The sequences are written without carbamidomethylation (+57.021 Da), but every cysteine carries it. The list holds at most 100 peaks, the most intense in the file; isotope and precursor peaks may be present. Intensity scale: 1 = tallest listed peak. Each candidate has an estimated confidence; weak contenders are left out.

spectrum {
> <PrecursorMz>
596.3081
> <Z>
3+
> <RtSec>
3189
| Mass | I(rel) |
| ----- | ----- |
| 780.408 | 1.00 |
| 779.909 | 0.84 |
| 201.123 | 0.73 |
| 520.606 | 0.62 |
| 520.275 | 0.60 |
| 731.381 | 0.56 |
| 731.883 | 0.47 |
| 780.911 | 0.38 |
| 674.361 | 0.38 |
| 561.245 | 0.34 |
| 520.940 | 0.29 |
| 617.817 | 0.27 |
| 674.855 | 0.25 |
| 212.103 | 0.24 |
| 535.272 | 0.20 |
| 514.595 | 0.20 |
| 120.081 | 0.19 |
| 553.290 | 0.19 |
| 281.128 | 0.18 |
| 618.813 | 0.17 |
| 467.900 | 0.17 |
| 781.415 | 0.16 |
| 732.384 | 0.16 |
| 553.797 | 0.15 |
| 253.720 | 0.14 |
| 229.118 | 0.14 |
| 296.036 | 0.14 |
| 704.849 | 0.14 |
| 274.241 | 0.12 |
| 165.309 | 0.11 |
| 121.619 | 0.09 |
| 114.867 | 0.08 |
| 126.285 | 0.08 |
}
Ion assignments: 535.272 -> y5 | 617.817 -> y11^2 | 674.361 -> y12^2 +I | 731.381 -> y13^2 +N | 779.909 -> y14^2 +P | 520.275 -> y14^3 | 229.118 -> b2 +DL | 201.123 -> a2 | 212.103 -> internal-PN | 520.606 -> y14^3 13C | 520.940 -> y14^3 13C2 | 731.883 -> y13^2 13C | 732.384 -> y13^2 13C2 | 780.408 -> y14^2 13C | 780.911 -> y14^2 13C2 | 781.415 -> y14^2 13C3
Likeliest peptide: DLPNIEVRLSDGTMAR (fairly confident)
Chemical formula: C74H127N23O26S | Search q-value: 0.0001 | Species: Homo sapiens | Residues whose order the peaks leave open: D1-L2, E6-D11, G12-R16

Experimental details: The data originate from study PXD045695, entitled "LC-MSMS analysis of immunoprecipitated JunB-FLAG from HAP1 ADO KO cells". The analysed material came from Homo sapiens. The study asks whether N-terminal cysteine proteins are acetylated by NatA or oxidised by the oxygen-sensing enzyme ADO. Here, FLAG-tagged JunB was immunoprecipitated from ADO knockout HAP1 cells treated with control siRNA or siRNA against NAA10 or NAA20, with two biological replicates each. The JunB N-terminal acetylation status was then determined by LC-MS/MS. Sample details: strain: HAP1; material: cells; genotype: ADO knockout, transfected with JUNB-FLAG plasmid; health: chronic myelogenous leukemia derived cell line; treatment: non-targeting control siRNA; dose: 25 nM siRNA; medium: IMDM; extract: JUNB-FLAG immunoprecipitation (Flag-Trap), Arg-C digest. Which instrument and fragmentation? Orbitrap Eclipse and HCD.